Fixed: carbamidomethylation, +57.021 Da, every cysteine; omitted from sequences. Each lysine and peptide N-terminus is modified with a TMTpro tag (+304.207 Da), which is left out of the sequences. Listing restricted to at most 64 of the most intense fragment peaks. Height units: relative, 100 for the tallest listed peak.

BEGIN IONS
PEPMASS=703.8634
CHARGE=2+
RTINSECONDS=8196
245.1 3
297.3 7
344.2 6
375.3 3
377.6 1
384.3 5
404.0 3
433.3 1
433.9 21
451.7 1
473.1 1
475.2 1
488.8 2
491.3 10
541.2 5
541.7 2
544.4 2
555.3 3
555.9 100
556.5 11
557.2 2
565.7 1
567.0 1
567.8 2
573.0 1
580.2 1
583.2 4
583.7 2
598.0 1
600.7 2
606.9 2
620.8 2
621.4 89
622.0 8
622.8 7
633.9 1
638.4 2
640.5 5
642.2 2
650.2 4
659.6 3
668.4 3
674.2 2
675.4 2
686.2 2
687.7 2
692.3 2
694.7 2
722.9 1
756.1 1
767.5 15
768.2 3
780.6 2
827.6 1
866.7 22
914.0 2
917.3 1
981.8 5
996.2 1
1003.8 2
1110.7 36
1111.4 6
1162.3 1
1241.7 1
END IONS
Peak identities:
y2: 297.3
y4: 541.2
b3: 668.4
b4: 767.5
b5: 866.7
b6: 981.8
b7: 1110.7
ID: VYTVVDEMF [very strong]
Mods: only the fixed ones
Elemental formula: C59[13C]7H100N10[15N]2O19S
Error: -0.1 ppm
Matched intensity: 21%
Cleavages seen: 5 of 8
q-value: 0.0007
Specificity: one end was not made by the enzyme
Order not fixed by the main ion series: V1-T3, M8-F9

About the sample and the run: The sample analysed here came from Mus musculus. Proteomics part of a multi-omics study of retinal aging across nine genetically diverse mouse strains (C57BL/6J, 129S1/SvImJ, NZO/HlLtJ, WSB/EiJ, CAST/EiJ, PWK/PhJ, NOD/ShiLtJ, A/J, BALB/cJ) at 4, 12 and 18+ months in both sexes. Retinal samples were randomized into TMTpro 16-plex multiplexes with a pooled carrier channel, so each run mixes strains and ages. Sample details: material: retina; mixed conditions: nine mouse strains at 4, 12 and 18 months, both sexes, plus pooled carrier channel. The protease used was trypsin. Fragmentation: CID; instrument: Orbitrap Eclipse. Fragment m/z values are accurate only to about 0.5.